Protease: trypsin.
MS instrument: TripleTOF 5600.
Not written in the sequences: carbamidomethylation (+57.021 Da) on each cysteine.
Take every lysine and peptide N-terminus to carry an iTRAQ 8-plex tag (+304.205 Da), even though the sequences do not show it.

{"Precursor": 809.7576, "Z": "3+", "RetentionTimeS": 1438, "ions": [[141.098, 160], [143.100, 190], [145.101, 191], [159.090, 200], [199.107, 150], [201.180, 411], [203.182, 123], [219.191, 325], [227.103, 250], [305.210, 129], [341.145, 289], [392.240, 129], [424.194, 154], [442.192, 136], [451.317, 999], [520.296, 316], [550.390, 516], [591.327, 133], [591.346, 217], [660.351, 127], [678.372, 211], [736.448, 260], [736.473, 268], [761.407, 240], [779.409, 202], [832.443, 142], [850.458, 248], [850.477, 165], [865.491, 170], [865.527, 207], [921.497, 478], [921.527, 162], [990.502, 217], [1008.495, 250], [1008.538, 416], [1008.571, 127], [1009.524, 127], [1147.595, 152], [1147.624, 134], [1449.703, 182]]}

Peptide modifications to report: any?
Nope.

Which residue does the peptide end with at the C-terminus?
K, lysine.

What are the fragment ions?
y1 +K 451.32; y2 +V 550.39; y3 +W 736.47; y4 +E 865.49; b1 +S 392.24; b2 +Q 520.30; b3 +A 591.35; b4 +S 678.37; b5 +T 779.41; b6 +A 850.46; b7 +A 921.50; b8 +S 1008.54; b12 1449.70; y16-H2O^2+ 1009.52; b4-H2O 660.35; b5-H2O 761.41; b6-H2O 832.44; b8-H2O 990.50; internal PE-CO 199.11; internal PE 227.10; internal PEN 341.15; internal PENT 442.19; imm. W 159.09; whole tag 305.21

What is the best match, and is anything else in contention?
SQASTAASPENTLEWVK
Assignment confidence: 0.99

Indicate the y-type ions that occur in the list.
y1, y2, y3 and y4.

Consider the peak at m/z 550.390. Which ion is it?
The ion observed at m/z 550.390 is y2. It represents the last 2 residues (VK), charge 1+.